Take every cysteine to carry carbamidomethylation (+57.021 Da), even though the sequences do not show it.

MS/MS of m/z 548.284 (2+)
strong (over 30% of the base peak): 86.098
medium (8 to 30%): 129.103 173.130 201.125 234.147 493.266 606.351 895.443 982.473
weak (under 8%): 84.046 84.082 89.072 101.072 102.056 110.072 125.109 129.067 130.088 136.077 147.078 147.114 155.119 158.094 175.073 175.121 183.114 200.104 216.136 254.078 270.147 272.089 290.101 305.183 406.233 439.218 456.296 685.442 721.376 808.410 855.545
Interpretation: LSSSDLSTASK (99%)
Mods: none
Chemical formula: C44H78N12O20
Monoisotopic mass: 1094.5455 Da
Bonds covered: 10 of 10
Species: Mus musculus
Precursor neutral mass: 1094.553 Da
Termini: one end was not made by the enzyme
Order not fixed by the main ion series: none
Fragment assignments: y1+ at 147.11; y2+ at 234.15; y3+ at 305.18; y4+ at 406.23; y5+ at 493.27; y6+ at 606.35; y7+ at 721.38; y8+ at 808.41; y9+ at 895.44; y10+ at 982.47; b2+ at 201.13; y1-H2O+ at 129.10; y1-NH3+ at 130.09; y2-H2O+ at 216.14; y9-H2O++ at 439.22; b2-H2O+ at 183.11; b3-H2O+ at 270.15; a2+ at 173.13; SS-CO internal at 147.08; SS internal at 175.07; SSD-H2O internal at 272.09; SSD internal at 290.10; imm. K-NH3 at 84.08; imm. L/I at 86.10

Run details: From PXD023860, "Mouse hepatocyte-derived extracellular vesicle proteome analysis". Sampled organism(s): Mus musculus. Sample conditions: strain: AML12; material: extracellular vesicles from hepatocyte conditioned medium; genotype: wild type; medium: serum-free medium; time: 48 h conditioning; extract: ultracentrifugation EV pellet. Proteins were cut into peptides with trypsin. The spectra were recorded on Q Exactive.